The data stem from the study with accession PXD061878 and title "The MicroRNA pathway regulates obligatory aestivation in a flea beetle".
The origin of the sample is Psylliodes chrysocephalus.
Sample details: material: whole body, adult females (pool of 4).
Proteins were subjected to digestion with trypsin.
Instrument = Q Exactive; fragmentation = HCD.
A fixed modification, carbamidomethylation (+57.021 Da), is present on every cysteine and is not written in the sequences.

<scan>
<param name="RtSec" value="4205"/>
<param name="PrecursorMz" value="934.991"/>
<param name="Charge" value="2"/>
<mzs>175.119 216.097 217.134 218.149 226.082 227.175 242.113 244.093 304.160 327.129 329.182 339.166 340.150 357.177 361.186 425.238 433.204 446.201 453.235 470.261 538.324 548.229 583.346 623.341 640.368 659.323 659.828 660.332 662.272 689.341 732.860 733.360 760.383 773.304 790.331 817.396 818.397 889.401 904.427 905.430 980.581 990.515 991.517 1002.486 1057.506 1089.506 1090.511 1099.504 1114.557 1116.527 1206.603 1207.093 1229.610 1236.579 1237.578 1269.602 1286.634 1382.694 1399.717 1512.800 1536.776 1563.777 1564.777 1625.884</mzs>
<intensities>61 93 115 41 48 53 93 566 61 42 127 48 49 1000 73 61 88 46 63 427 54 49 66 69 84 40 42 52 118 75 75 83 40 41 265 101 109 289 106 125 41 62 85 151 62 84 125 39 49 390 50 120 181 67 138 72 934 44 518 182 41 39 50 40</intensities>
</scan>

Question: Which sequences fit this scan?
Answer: NELLLGLNLVQNDEER (high, 99%)

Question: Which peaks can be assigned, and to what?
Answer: [(175.119, "y1+"), (216.097, "a2+"), (226.082, "b2-H2O+"), (227.175, "internal LL"), (244.093, "b2+"), (304.160, "y2+"), (329.182, "a3+"), (339.166, "b3-H2O+"), (340.150, "b3-NH3+"), (357.177, "b3+"), (433.204, "y3+"), (453.235, "b4-NH3+"), (470.261, "b4+"), (548.229, "y4+"), (583.346, "b5+"), (623.341, "b6-NH3+"), (640.368, "b6+"), (662.272, "y5+"), (773.304, "y6-NH3+"), (790.331, "y6+"), (889.401, "y7+"), (980.581, "b9+"), (1002.486, "y8+"), (1099.504, "y9-NH3+"), (1116.527, "y9+"), (1229.610, "y10+"), (1269.602, "y11-NH3+"), (1286.634, "y11+"), (1382.694, "y12-NH3+"), (1399.717, "y12+"), (1512.800, "y13+"), (1625.884, "y14+")]

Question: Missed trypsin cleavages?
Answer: No.

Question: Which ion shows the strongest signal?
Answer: The m/z 357.177 peak is b3+, meaning the first 3 residues (NEL), charge 1+.

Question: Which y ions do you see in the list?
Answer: y1, y2, y3, y4, y5, y6, y7, y8, y9, y10, y11, y12, y13 and y14.

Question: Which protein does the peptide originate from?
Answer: Serpin domain-containing protein (PSYICH_LOCUS5996, A0A9P0CN97), residues 74 to 89.